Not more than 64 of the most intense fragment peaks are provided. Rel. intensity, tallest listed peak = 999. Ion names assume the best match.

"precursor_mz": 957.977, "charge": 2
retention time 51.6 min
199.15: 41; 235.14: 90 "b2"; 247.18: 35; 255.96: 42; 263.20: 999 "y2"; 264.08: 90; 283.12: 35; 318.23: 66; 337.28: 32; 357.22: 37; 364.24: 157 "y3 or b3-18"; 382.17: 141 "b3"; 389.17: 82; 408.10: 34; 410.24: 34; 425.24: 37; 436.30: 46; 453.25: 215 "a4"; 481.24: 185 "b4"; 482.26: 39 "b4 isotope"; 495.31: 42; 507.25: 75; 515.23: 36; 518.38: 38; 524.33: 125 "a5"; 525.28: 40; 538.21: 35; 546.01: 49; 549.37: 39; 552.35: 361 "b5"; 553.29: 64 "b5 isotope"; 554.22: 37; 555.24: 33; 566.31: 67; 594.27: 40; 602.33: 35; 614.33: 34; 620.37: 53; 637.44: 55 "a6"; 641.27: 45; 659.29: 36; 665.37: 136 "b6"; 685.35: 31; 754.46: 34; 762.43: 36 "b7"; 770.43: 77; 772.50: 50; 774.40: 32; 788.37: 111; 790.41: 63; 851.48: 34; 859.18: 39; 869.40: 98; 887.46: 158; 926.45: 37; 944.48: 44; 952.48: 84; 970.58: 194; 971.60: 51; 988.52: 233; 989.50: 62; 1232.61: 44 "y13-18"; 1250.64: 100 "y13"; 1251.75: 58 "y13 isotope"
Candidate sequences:
#1 AYFVAIPTSAGTGSEVTPF [probable, 90%]
Modified residues: none
Formula: C89H131N19O28
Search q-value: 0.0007
Protein: Aldehyde-alcohol dehydrogenase (Ccel_3198, B8I0G2)
Protein's organism: Ruminiclostridium cellulolyticum
Measured neutral mass: 1913.939 Da
Cleavage: one end was not made by the enzyme

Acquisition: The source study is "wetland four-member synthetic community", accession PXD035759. Sample details: organism: Ruminiclostridium cellulolyticum + Desulfovibrio vulgaris + Methanospirillum hungatei + Methanosaeta concilii; strain: H10 + Hildenborough + JF-1 + GP6; material: cells (quad-culture cell pellet); medium: modified VM medium with 10 g/L cellulose. The protease here was trypsin. Instrument used: LTQ Orbitrap Elite. Fragmentation used: HCD. Fragments were measured at unit resolution, so match them within 0.5 m/z.